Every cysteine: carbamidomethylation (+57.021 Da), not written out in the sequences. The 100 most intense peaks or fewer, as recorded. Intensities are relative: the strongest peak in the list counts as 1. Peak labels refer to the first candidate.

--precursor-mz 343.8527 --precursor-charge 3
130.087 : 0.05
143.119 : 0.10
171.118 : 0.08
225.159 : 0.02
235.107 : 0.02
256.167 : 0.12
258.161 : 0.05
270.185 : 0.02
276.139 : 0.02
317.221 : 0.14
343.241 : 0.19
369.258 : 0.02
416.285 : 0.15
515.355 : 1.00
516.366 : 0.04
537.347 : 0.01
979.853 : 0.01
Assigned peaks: 258.161 [y5++]
Leading candidate: AADEAGVALGR, weak
Measured neutral mass: 1028.536 Da

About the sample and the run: The proteins were cleaved with trypsin.